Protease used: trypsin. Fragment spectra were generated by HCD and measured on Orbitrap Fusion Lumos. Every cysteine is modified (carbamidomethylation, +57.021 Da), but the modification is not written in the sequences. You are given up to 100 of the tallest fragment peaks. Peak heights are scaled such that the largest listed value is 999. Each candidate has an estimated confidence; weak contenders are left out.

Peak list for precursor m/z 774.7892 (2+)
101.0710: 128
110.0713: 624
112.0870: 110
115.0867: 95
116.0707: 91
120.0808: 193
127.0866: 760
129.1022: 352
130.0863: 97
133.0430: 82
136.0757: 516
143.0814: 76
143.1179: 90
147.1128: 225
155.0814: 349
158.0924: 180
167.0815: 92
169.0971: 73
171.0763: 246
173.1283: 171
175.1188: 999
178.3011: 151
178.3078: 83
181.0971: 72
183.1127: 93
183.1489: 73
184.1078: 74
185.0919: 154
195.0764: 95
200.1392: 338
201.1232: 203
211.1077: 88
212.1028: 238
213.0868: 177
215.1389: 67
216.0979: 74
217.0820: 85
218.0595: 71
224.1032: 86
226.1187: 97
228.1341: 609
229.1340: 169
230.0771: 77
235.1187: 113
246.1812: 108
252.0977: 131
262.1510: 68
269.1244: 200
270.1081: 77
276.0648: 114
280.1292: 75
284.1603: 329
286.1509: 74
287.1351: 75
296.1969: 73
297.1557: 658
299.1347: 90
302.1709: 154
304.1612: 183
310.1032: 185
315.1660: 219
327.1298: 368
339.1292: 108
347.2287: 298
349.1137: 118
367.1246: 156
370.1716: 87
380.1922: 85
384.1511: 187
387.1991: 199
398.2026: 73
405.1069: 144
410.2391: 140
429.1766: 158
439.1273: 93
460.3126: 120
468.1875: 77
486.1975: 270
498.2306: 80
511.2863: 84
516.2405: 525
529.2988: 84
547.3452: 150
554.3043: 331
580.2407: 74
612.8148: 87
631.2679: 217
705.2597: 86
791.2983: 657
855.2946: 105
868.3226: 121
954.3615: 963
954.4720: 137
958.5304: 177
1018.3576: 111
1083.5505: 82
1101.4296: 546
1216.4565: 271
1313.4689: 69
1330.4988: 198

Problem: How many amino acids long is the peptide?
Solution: It contains 12 residues.

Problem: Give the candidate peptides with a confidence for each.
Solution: GPNDFYCDEM[Oxidation]ER
Conf.: 99%

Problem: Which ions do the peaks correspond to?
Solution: 112.0870 -> imm R-NH3 | 120.0808 -> imm F | 127.0866 -> a2 | 133.0430 -> imm C(cam) | 136.0757 -> imm Y | 155.0814 -> b2 | 158.0924 -> y1-NH3 | 175.1188 -> y1 | 252.0977 -> b3-NH3 | 269.1244 -> b3 | 286.1509 -> y2-H2O | 287.1351 -> y2-NH3 | 304.1612 -> y2 | 327.1298 -> internal PND | 367.1246 -> b4-NH3 | 384.1511 -> b4 | 387.1991 -> y3-CH4SO | 405.1069 -> internal CDE | 439.1273 -> internal YCD | 516.2405 -> y4-CH4SO | 580.2407 -> y4 | 631.2679 -> y5-CH4SO | 791.2983 -> y6-CH4SO | 855.2946 -> y6 | 954.3615 -> y7-CH4SO | 1018.3576 -> y7 | 1101.4296 -> y8-CH4SO | 1216.4565 -> y9-CH4SO | 1330.4988 -> y10-CH4SO

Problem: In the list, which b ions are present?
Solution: b2, b3 and b4.

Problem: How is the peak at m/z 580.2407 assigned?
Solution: You are looking at y4 at m/z 580.2407, which corresponds to the last 4 residues (EMER), charge 1+.

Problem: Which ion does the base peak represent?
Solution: You are looking at y1 at m/z 175.1188, which corresponds to the last residue (R), charge 1+.